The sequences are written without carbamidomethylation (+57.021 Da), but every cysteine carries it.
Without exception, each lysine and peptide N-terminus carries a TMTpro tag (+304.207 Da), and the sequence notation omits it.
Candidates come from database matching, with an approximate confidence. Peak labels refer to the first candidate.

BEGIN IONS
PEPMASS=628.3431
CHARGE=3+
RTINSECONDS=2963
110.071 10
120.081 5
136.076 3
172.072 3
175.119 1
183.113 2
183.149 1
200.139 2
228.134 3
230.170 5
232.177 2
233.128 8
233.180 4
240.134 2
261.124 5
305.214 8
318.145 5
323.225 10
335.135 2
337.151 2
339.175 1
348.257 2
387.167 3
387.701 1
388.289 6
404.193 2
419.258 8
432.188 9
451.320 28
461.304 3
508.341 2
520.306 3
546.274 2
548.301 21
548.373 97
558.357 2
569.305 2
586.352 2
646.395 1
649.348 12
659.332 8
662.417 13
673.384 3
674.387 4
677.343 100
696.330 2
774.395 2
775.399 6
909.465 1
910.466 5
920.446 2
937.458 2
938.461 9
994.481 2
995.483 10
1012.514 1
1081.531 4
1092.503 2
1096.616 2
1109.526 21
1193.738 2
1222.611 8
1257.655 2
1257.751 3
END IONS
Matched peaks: [(136.076, "imm Y"), (172.072, "int GN"), (200.139, "int NL-CO"), (228.134, "int NL"), (233.128, "int PY-CO"), (261.124, "int PY"), (305.214, "whole tag"), (318.145, "int PYG"), (335.135, "int YGN"), (419.258, "b1"), (432.188, "int PYGN"), (451.320, "y1"), (520.306, "a2"), (548.301, "b2"), (548.373, "y2"), (649.348, "a3"), (659.332, "b3-H2O"), (662.417, "y3"), (677.343, "b3"), (774.395, "b4"), (909.465, "a5"), (937.458, "b5"), (994.481, "b6")]
Assignment: NEEPYGNLNPK [near certain, 99%]
Modifications: only the fixed ones | Mass error: -0.4 ppm | Explained intensity: 69% | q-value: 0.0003 | Neutral mass: 1882.007 Da

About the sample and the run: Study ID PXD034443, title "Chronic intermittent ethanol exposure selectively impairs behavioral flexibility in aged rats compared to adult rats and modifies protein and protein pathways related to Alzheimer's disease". Species sampled: Rattus norvegicus. Recorded for this sample: material: hippocampus; time: aged (70 weeks old at start); tmt mix: ethanol gavage and water gavage rats; fraction: 20. Enzyme used for proteolysis: trypsin. The mass spectrometer was Q Exactive HF.